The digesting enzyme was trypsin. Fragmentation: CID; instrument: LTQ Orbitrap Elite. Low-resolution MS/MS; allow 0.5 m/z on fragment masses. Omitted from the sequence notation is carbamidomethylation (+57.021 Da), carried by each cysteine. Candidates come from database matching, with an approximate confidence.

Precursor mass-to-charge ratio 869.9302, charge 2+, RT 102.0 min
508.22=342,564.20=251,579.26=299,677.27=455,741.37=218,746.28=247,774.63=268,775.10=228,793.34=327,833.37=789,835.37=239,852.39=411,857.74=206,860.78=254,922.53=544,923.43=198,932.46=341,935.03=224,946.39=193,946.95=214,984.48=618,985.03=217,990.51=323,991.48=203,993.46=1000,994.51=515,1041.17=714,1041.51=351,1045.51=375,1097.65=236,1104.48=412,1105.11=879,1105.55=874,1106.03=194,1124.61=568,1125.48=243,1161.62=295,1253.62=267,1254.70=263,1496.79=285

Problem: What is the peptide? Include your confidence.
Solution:
#1 LEGGEEMAETIAFLTK, firm, 99%

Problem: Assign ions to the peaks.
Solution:
y_4: 508.22
y_5: 579.26
b_7: 746.28
y_7: 793.34
precursor-H2O 2+: 860.78
y_8: 922.53
y_8 isotope: 923.43
b_9: 946.39
y_9: 993.46
y_9 isotope: 994.51
y_10: 1124.61
y_10 isotope: 1125.48
y_11: 1253.62
y_11 isotope: 1254.70
y_14: 1496.79

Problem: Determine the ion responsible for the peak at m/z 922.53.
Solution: m/z 922.53 is assigned as y_8, that is, the last 8 residues (ETIAFLTK), charge 1+.

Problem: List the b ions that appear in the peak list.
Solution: b7 and b9.

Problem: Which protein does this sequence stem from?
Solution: 3-methyl-2-oxobutanoate hydroxymethyltransferase (panB, A0A154IN66, Rhizobium leguminosarum), residues 119 to 134; it is shared, with other genes numbering 1.